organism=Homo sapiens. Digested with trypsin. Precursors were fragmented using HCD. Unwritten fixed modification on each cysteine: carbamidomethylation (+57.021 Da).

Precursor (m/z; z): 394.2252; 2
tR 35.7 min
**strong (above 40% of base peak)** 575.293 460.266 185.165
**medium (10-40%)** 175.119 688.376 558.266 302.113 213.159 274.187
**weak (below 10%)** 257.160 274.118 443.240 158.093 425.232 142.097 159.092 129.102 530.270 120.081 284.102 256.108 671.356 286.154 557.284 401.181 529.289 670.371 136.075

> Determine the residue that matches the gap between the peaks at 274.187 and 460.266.
Taking the difference yields 186.079, in agreement with tryptophan (W), residue mass 186.079.

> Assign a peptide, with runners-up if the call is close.
VLN[Deamidated]WVR
Chance of being right: 99%

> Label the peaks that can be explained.
y4 575.293, y3 460.266, a2 185.165, y1 175.119, y5 688.376, y4-NH3 558.266, int. N[Deamidated]W 302.113, b2 213.159, y2 274.187, y2-NH3 257.160, int. N[Deamidated]W-CO 274.118, y3-NH3 443.240, y1-NH3 158.093, immonium W 159.092, y5-NH3 671.356, int. WV 286.154, y4-H2O 557.284, int. N[Deamidated]WV 401.181

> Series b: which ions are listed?
b2.

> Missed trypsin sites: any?
There are none.